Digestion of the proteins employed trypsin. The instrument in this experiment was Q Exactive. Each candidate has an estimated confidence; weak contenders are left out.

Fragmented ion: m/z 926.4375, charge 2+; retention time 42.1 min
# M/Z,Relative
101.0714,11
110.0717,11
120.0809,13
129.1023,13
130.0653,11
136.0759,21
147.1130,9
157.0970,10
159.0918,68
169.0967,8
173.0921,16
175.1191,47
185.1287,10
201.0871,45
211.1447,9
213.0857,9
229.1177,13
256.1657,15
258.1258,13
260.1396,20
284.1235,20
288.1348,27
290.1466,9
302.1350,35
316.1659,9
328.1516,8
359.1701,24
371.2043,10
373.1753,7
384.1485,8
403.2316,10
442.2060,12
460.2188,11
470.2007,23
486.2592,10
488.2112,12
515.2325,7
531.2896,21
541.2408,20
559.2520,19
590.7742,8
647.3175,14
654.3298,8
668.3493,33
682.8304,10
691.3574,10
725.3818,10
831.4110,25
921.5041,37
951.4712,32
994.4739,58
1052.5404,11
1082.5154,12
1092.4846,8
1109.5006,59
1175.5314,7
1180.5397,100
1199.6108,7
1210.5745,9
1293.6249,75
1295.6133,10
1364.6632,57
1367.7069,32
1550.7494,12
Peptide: AETWALADYYHQLDR
Match confidence: very high
PTMs: none
Molecular formula: C84H118N22O26
Calculated mass: 1850.8588 Da
Error: +0.9 ppm
Explained intensity: 75%
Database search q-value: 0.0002
Precursor neutral mass: 1850.860 Da
Stretches of unproven order: A1-E2
Annotated peaks: y9 = 1180.5397, y10 = 1293.6249, imm W = 159.0918, y8 = 1109.5006, y7 = 994.4739, y11 = 1364.6632, y1 = 175.1191, b2 = 201.0871, b3 = 302.1350, y5 = 668.3493, internal-TW = 288.1348, y6 = 831.4110, internal-TWA = 359.1701, b4-H2O = 470.2007, imm Y = 136.0759, y4 = 531.2896, b3-H2O = 284.1235, b5-H2O = 541.2408, internal-TW-CO = 260.1396, b5 = 559.2520, a2 = 173.0921, internal-ALA = 256.1657, y10²⁺ = 647.3175, internal-LD = 229.1177, internal-WA = 258.1258, b4 = 488.2112, y12 = 1550.7494, imm H = 110.0717, a4 = 460.2188, imm Q = 101.0714, y3 = 403.2316, internal-AL = 185.1287, y11²⁺ = 682.8304, y2 = 290.1466, b6-H2O = 654.3298, y9²⁺ = 590.7742, y8-NH3 = 1092.4846
Another precursor seems to contribute: AAEQELQMPYPFNSAR (2+, m/z 926.44): y6 = 691.3574, y8 = 951.4712, y9 = 1082.5154, y10 = 1210.5745